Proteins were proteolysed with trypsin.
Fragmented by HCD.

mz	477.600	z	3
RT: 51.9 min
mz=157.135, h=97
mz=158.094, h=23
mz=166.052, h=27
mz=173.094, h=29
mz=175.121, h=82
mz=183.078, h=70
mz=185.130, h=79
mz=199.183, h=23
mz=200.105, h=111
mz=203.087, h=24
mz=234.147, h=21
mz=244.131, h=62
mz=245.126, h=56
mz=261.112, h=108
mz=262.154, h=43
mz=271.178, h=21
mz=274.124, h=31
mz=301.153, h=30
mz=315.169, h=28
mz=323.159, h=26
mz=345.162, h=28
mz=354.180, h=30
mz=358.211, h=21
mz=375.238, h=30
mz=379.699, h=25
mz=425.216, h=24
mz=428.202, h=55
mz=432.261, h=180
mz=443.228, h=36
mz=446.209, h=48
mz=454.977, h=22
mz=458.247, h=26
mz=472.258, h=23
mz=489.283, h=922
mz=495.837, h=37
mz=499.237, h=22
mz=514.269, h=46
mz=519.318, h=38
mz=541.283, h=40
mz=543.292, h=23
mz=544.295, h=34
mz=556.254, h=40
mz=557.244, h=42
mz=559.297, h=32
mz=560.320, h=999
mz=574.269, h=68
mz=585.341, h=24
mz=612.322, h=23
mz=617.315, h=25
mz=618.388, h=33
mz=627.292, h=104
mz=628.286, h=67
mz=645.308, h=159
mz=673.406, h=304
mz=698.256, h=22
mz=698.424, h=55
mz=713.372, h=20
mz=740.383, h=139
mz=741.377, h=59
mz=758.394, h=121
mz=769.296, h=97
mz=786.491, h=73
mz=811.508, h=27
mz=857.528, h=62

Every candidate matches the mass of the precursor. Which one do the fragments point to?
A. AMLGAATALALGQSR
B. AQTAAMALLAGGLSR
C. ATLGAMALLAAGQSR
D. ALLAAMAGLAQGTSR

Answer: B
b and y ions with a match: 4 for A, 15 for B, 3 for C and 3 for D.

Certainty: firm, 99%
Fragment annotation:
| m/z | ion |
|---|---|
| 560.320 | y6 |
| 489.283 | y5 |
| 673.406 | y7 |
| 432.261 | y4 |
| 645.308 | b7 |
| 740.383 | b8-H2O |
| 758.394 | b8 |
| 200.105 | b2 |
| 627.292 | b7-H2O |
| 157.135 | AL-CO internal |
| 175.121 | y1 |
| 185.130 | AL internal |
| 786.491 | y8 |
| 183.078 | b2-NH3 |
| 574.269 | b6 |
| 628.286 | b7-NH3 |
| 857.528 | y9 |
| 244.131 | TAA internal |
| 245.126 | y2-NH3 |
| 262.154 | y2 |
| 557.244 | b6-NH3 |
| 443.228 | b5 |
| 274.124 | AAM internal |
| 354.180 | b4-H2O |
| 375.238 | y3 |
| 301.153 | b3 |
| 173.094 | TA internal |
| 345.162 | AAMA internal |
| 315.169 | GGLS internal |
| 617.315 | a7 |
| 203.087 | AM internal |
| 425.216 | b5-H2O |
| 472.258 | y5-NH3 |
| 543.292 | y6-NH3 |
| 158.094 | y1-NH3 |
| 358.211 | y3-NH3 |